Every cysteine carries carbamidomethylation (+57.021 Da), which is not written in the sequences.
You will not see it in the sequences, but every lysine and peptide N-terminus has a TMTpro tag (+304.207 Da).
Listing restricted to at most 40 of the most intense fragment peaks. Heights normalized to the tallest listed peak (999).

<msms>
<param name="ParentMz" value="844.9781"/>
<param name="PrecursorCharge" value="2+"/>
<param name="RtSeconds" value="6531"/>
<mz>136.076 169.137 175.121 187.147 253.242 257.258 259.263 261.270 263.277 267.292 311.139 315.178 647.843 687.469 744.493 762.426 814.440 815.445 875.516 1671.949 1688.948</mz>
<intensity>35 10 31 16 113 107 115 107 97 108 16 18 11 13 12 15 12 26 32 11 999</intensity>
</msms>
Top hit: EQSLLPVNDTLR
P(correct): 90%
Alternatives: nothing close
Modified residues: only the fixed ones; Elemental formula: C67[13C]7H126N18[15N]2O24; Monoisotopic mass: 1687.9429 Da; Mass error: -0.8 ppm; Explained intensity: 57%; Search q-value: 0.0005; Neutral mass: 1687.942 Da; Residues whose order the peaks leave open: E1-L4, P6-L11
Peak labels: 175.121: y1, 762.426: b4, 814.440: y7, 875.516: b5, 1688.948: precursor

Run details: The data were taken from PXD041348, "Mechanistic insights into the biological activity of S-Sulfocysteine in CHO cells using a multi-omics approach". Biological source: Cricetulus griseus. Sample conditions: run type: fraction series; strain: CHO-K1 GS; material: cells; extract: tryptic peptides, high pH reversed-phase fraction; fraction: fraction 2. The protease used was trypsin. Instrument of acquisition: timsTOF Pro.